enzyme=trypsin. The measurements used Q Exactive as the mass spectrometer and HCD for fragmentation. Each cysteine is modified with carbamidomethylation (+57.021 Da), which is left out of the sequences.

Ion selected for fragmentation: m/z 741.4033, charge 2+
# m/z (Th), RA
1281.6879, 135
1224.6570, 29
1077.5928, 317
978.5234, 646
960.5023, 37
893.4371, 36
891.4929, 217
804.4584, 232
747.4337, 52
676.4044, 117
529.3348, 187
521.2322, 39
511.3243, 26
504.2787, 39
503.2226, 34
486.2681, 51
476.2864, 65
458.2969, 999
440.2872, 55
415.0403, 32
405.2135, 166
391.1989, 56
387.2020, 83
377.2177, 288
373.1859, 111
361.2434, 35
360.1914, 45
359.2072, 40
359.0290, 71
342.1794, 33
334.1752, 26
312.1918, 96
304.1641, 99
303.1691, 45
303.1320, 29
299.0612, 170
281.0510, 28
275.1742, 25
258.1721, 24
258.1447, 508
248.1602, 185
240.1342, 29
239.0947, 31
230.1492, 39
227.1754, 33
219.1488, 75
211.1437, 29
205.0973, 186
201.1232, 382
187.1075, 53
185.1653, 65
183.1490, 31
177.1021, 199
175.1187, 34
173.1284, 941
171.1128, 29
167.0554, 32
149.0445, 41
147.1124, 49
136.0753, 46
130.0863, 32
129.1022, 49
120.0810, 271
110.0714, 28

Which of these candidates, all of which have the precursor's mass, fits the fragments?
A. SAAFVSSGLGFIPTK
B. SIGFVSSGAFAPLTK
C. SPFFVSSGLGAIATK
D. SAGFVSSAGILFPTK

B
A count of matched b and y ions gives 3 for A, 17 for B, 2 for C and 2 for D.

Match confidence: confident
Marked peaks:
* 120.0810 = immonium F
* 129.1022 = y1-H2O
* 130.0863 = y1-NH3
* 147.1124 = y1
* 171.1128 = IG internal
* 173.1284 = a2
* 177.1021 = GF-CO internal
* 183.1490 = PL-CO internal
* 187.1075 = VS internal
* 201.1232 = b2
* 205.0973 = GF internal
* 211.1437 = PL internal
* 230.1492 = a3
* 240.1342 = b3-H2O
* 248.1602 = y2
* 258.1447 = b3
* 303.1320 = SSGA internal
* 304.1641 = GFV internal
* 312.1918 = PLT internal
* 334.1752 = FVS internal
* 361.2434 = y3
* 377.2177 = a4
* 387.2020 = b4-H2O
* 391.1989 = GFVS internal
* 405.2135 = b4
* 440.2872 = y4-H2O
* 458.2969 = y4
* 476.2864 = a5
* 486.2681 = b5-H2O
* 504.2787 = b5
* 511.3243 = y5-H2O
* 529.3348 = y5
* 676.4044 = y6
* 747.4337 = y7
* 804.4584 = y8
* 891.4929 = y9
* 960.5023 = y10-H2O
* 978.5234 = y10
* 1077.5928 = y11
* 1224.6570 = y12
* 1281.6879 = y13